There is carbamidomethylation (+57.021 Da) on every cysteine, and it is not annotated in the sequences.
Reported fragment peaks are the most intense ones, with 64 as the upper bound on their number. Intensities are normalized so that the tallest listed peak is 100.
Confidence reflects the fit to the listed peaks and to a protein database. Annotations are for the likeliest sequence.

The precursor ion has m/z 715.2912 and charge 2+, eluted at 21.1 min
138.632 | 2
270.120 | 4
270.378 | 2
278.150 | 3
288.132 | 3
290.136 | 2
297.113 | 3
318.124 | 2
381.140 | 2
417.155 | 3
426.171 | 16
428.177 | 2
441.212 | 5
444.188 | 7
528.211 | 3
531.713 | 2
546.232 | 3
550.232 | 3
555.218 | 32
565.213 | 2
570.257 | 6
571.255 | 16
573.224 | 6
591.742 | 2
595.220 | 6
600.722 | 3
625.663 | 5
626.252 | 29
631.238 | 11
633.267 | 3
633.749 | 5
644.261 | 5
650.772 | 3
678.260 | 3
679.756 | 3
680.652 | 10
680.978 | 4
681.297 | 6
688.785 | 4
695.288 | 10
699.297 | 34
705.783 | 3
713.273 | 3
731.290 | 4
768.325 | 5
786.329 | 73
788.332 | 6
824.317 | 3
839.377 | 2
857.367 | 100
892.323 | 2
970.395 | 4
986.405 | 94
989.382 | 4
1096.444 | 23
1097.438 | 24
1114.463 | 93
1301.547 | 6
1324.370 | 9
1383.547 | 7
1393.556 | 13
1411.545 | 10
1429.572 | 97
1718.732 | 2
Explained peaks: {"857.37": "y7", "986.41": "y8", "1114.46": "y9", "786.33": "y6", "699.30": "y5", "555.22": "b4-H2O", "626.25": "b5-H2O", "1097.44": "y9-NH3", "1096.44": "y9-H2O", "426.17": "b3-H2O", "444.19": "b3", "573.22": "b4", "681.30": "y5-H2O", "570.26": "y4", "644.26": "b5", "768.33": "y6-H2O", "441.21": "y3", "731.29": "b6", "989.38": "b8", "713.27": "b6-H2O", "288.13": "a2", "417.16": "internal EASE", "278.15": "y2", "650.77": "y10^2+"}
Candidate: EWQEASEEYMK, firm, 99%
PTMs: none; Elemental formula: C62H88N14O23S; Calculated monoisotopic mass: 1428.5867 Da; Backbone bonds with an ion: 9 of 10; Organism: Periconia digitata; Order not fixed by the main ion series: M10-K11

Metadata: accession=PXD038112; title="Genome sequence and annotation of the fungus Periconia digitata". The sample was sourced from Periconia digitata. Mycelium ground in liquid nitrogen, sequential Tris/NaCl/urea/guanidine extraction, reduction, alkylation, trypsin digestion, C18 cleanup; nanoUHPLC timsTOF Pro PASEF DDA, Aurora C18 column, 57 min gradient. Sample details: strain: Y3 (CNCM I-4278); material: mycelium. The peptides come from proteins digested with trypsin. Spectrometer: timsTOF Pro.